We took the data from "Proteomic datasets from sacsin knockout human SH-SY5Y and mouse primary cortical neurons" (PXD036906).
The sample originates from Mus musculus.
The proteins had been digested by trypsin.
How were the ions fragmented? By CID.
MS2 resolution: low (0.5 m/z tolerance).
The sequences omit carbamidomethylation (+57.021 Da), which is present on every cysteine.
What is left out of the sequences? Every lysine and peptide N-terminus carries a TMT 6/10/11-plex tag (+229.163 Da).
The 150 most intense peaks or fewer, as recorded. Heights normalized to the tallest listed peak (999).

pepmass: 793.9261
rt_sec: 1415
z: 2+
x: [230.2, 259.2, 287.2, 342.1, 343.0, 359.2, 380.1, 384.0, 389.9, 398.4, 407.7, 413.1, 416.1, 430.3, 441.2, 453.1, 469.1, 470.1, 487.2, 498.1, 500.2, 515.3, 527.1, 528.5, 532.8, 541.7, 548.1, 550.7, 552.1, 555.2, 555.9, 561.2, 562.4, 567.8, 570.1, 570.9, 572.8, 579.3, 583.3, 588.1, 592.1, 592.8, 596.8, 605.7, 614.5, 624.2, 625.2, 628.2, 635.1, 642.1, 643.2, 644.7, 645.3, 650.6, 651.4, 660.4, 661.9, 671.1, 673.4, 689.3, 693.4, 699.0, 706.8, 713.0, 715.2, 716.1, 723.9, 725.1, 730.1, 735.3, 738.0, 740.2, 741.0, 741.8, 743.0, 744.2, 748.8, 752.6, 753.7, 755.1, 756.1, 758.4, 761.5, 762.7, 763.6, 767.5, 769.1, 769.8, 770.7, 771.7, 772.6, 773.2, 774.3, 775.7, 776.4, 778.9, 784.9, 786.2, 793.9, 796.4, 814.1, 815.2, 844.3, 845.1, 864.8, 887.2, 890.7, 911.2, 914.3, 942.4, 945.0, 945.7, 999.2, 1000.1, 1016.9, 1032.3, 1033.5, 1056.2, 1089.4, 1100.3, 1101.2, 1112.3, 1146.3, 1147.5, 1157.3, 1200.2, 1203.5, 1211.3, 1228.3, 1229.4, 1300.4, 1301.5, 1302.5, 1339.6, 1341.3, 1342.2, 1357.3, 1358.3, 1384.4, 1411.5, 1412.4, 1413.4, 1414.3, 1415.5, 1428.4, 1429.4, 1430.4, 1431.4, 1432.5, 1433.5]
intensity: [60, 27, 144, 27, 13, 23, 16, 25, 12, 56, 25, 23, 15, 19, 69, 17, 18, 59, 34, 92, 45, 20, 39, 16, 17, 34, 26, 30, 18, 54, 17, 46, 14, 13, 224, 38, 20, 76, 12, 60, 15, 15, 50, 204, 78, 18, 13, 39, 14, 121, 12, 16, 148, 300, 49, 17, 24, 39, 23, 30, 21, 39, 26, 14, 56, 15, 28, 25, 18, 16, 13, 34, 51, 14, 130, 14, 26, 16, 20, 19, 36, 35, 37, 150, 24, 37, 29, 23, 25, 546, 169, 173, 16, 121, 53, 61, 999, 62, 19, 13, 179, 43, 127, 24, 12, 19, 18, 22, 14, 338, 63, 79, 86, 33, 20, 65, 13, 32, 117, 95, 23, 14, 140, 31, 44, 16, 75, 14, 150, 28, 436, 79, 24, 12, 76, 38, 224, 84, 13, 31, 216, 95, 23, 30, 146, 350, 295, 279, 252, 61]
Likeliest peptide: GPGGGSTAQGTGALAR 0.99
Calculated mass: 1585.8375 Da
Precursor error: +0.1 ppm
Explained intensity: 49%
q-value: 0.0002
Ions assigned:
784.9 precursor-H2O++
1300.4 y15
942.4 b9
650.6 y15++
570.1 y6-H2O
1412.4 b15
814.1 b8
773.2 y8
1228.3 b13
645.3 y7
287.2 b1
1146.3 y13
743.0 b7
844.3 y9
642.1 b6
1089.4 y12
1100.3 b11
1413.4 b15 M+1
498.1 b4
999.2 b10
1301.5 y15 M+1
1203.5 y14
441.2 b3
1032.3 y11
588.1 y6
715.2 a7
555.2 b5
1157.3 b12
815.2 b8 M+1
628.2 y7-NH3
527.1 a5
487.2 y5
1000.1 b10 M+1
1147.5 y13 M+1
1229.4 b13 M+1
342.1 y3-NH3
384.0 b2
845.1 y9 M+1
1101.2 b11 M+1
359.2 y3
774.3 y8 M+1
744.2 b7 M+1
1033.5 y11 M+1
643.2 b6 M+1